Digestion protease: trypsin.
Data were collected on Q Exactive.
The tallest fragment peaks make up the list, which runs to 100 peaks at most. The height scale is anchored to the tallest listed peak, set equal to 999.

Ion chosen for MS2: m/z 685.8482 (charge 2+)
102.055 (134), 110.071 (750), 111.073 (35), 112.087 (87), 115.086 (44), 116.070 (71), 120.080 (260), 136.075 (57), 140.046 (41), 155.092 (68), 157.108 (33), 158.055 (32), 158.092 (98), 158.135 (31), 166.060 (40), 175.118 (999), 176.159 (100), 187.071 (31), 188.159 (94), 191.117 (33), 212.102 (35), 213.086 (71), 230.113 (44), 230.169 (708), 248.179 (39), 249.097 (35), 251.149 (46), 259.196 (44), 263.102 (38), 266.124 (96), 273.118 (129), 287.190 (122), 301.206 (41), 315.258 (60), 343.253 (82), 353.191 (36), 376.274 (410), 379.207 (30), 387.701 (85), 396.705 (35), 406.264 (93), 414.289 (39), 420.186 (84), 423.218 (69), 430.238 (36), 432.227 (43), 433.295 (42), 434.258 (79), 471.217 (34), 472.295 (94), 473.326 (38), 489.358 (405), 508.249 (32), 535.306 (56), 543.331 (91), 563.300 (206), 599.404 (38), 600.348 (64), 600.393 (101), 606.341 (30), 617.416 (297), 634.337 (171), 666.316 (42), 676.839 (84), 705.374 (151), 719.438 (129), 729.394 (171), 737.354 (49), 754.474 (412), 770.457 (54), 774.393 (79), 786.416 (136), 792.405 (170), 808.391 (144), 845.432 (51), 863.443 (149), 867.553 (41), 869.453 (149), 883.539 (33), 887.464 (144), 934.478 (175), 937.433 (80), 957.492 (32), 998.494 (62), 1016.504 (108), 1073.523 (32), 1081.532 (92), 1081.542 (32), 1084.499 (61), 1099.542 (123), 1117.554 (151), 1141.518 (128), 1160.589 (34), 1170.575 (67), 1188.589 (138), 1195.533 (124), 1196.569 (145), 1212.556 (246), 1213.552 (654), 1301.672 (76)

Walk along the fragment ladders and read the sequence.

The uncharged mass of the precursor at m/z 685.8482 (2+) is 1369.682 Da.

Starting from water plus a proton (19.018), the y series reads from the C-terminus:
y1 175.118: +156.100 = R
y? 508.249: +333.131 = a gap (could be F + W, or M(+15.99) + W, in either order)
y? 666.316: +158.067 = a gap (could be A + S, or G + T, in either order)
y? 737.354: +71.038 = A
y? 808.391: +71.037 = A
y? 937.433: +129.042 = E
y? 1084.499: +147.066 = F
Beyond the last y ion, up to the whole peptide (MH+): 286.19 = G with the terminal +229.16

The b series is read from the N-terminus and starts from a proton (1.007):
b1 287.190: +286.183 = G with the terminal +229.16
b2 434.258: +147.068 = F
b3 563.300: +129.042 = E
b4 634.337: +71.037 = A
b5 705.374: +71.037 = A
b6 792.405: +87.031 = S
b7 863.443: +71.038 = A
b8 934.478: +71.035 = A
b9 1081.542: +147.064 = F
b10 1196.569: +115.027 = D
Difference between MH+ less water and the last b ion: 156.11 = R

matched_peptide = (tmt)-GFEAASAAFDR; calculated_mass = 1369.683 Da.

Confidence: 0.99
Peak annotations: 175.118 = y1, 230.169 = cleaved tag, 120.080 = imm(F), 563.300 = b3, 934.478 = b8, 634.337 = b4, 792.405 = b6, 705.374 = b5, 863.443 = b7, 1196.569 = b10, 808.391 = y8, 102.055 = imm(E), 273.118 = y2-17, 287.190 = b1, 158.092 = y1-17, 406.264 = a2, 112.087 = imm(R-17), 420.186 = y3-17, 676.839 = precursor-18^2+, 937.433 = y9, 774.393 = b6-18, 434.258 = b2, 1084.499 = y10, 535.306 = a3, 845.432 = b7-18, 737.354 = y7, 230.113 = AAS internal, 259.196 = a1, 666.316 = y6, 212.102 = AAS-18 internal, 157.108 = y1-18, 1081.542 = b9, 508.249 = y4, 606.341 = a4